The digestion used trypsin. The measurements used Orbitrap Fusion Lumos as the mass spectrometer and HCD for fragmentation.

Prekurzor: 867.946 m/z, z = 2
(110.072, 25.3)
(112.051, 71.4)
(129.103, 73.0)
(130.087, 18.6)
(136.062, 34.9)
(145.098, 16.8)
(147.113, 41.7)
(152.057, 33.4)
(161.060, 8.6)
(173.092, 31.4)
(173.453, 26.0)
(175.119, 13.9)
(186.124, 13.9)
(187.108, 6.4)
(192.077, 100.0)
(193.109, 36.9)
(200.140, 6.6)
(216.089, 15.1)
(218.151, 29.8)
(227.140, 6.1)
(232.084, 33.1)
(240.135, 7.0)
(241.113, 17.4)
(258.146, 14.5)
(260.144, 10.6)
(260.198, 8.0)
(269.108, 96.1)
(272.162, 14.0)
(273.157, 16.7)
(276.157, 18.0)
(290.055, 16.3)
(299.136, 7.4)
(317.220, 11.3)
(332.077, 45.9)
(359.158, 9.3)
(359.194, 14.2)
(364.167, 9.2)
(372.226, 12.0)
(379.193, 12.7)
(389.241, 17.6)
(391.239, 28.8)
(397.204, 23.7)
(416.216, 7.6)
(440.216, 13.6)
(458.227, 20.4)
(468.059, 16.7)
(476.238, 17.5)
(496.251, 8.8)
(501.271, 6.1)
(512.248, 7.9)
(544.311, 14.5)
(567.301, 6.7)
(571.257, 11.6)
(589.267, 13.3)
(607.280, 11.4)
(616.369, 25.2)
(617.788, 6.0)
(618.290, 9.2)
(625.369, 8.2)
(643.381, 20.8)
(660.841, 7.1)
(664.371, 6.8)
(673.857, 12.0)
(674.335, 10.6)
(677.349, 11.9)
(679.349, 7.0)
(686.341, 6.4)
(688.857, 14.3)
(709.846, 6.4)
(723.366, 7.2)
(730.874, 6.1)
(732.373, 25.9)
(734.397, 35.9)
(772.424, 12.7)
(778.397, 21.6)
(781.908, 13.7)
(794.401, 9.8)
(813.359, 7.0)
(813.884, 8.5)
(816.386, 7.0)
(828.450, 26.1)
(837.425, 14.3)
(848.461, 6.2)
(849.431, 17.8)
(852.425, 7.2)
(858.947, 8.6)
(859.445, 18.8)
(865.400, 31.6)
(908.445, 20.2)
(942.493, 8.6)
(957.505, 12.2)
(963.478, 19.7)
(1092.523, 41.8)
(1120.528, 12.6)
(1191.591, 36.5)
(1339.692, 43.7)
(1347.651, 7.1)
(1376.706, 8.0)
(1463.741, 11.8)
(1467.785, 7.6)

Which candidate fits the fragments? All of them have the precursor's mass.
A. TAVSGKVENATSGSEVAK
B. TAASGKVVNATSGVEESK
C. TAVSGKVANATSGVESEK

It's A: TAVSGKVENATSGSEVAK.

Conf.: 0.99
Marked peaks:
- y1, 147.113
- y2, 218.151
- y3, 317.220
- y7, 677.349
- y8, 778.397
- y9, 849.431
- y10, 963.478
- y11, 1092.523
- y12, 1191.591
- y14, 1376.706
- y14²⁺, 688.857
- y15, 1463.741
- y15²⁺, 732.373
- y16²⁺, 781.908
- b2, 173.092
- b3, 272.162
- b4, 359.194
- b5, 416.216
- b6, 544.311
- b7, 643.381
- b8, 772.424
- b10, 957.505
- b15²⁺, 709.846
- y1-H2O, 129.103
- y1-NH3, 130.087
- y2-H2O, 200.140
- y15-H2O²⁺, 723.366
- b7-H2O, 625.369
- a2, 145.098
- precursor-H2O²⁺, 858.947
- precursor-NH3²⁺, 859.445
- internal-AVS-H2O, 240.135
- internal-AVS, 258.146
- internal-SGK, 273.157
- internal-VSGK, 372.226